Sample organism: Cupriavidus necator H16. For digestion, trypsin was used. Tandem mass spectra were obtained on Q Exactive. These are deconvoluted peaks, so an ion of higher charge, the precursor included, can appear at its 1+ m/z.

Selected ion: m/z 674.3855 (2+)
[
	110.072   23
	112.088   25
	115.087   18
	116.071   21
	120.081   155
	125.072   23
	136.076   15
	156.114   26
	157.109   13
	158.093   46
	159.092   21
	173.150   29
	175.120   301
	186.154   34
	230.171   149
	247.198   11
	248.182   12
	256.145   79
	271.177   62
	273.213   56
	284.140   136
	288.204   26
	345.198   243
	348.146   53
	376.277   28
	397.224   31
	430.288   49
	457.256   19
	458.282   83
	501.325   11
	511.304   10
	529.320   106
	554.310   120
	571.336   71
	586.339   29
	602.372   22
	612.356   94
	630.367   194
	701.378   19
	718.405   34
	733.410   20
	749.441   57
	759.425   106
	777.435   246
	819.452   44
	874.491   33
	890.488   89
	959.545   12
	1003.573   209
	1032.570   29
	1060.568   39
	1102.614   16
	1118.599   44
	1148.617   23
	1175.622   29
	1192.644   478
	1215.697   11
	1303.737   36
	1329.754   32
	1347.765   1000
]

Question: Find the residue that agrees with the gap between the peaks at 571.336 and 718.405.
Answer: Gap: 147.069 | Match: phenylalanine (F) | Residue mass: 147.068

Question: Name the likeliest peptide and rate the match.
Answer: (tmt)-DIATFPWLR, 99%

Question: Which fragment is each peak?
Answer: 175.120: y(1), 288.204: y(2), 571.336: y(4), 718.405: y(5), 819.452: y(6), 890.488: y(7), 1003.573: y(8), 345.198: b(1), 458.282: b(2), 529.320: b(3), 630.367: b(4), 777.435: b(5), 874.491: b(6), 1060.568: b(7), 157.109: y(1)-18, 158.093: y(1)-17, 271.177: y(2)-17, 457.256: y(3)-17, 554.310: y(4)-17, 701.378: y(5)-17, 511.304: b(3)-18, 612.356: b(4)-18, 759.425: b(5)-18, 430.288: a(2), 501.325: a(3), 602.372: a(4), 749.441: a(5), 1032.570: a(7), 1347.765: parent, 256.145: int(PW-28), 284.140: int(PW), 397.224: int(PWL), 112.088: Imm-R-17, 120.081: Imm-F, 159.092: Imm-W, 230.171: whole tag

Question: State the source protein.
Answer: Glutathione S-transferase (H16_A1090, Q0KCP0), residues 162 to 170.

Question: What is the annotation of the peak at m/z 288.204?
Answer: The signal at m/z 288.204 is annotated y(2): the last 2 residues (LR), charge 1+.

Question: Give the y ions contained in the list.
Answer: y1, y2, y4, y5, y6, y7 and y8.

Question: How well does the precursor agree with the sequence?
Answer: Calculation gives m/z 674.3848, hence an error of +1.1 ppm.